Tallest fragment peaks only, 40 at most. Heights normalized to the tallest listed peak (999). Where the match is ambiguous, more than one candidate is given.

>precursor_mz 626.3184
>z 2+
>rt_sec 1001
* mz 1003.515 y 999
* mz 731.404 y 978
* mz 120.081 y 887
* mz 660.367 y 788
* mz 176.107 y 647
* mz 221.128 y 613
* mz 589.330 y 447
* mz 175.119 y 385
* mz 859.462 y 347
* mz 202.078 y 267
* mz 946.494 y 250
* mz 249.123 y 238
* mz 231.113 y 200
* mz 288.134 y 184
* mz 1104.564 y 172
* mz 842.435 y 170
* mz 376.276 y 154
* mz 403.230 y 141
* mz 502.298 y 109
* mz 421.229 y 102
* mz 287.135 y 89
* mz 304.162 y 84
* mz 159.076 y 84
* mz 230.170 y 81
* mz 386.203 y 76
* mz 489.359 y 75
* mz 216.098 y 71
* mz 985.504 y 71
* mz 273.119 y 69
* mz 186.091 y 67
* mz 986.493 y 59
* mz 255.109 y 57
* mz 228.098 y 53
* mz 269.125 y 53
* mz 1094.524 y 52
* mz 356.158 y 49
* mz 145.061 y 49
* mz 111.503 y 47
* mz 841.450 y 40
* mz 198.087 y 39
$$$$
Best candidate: FTGSQAASVVER, very high
PTMs: none; Elemental formula: C53H86N16O19; Share of listed intensity explained: 83%; Protein: Cell surface protein SprA (sprA, A0A411DU86)
Peak identities:
120.081  immonium F
145.061  internal-GS
159.076  internal-TG
175.119  y1+
198.087  internal-SQ-H2O
216.098  internal-SQ
221.128  a2+
231.113  b2-H2O+
249.123  b2+
255.109  internal-GSQ-H2O
273.119  internal-GSQ
287.135  y2-NH3+
288.134  b3-H2O+
304.162  y2+
386.203  y3-NH3+
403.230  y3+
421.229  y8-H2O++
502.298  y4+
589.330  y5+
660.367  y6+
731.404  y7+
841.450  y8-H2O+
842.435  y8-NH3+
859.462  y8+
946.494  y9+
985.504  y10-H2O+
986.493  y10-NH3+
1003.515  y10+
1104.564  y11+

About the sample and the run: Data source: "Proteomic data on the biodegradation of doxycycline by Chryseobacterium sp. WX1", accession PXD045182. In terms of species, the sample is from Chryseobacterium sp. P567. Conditions of this sample: strain: WX1; material: cells; time: 24 h; medium: doxycycline degradation medium. The protein sample was treated with trypsin for digestion. Spectra from Orbitrap Exploris 480, fragmentation method HCD.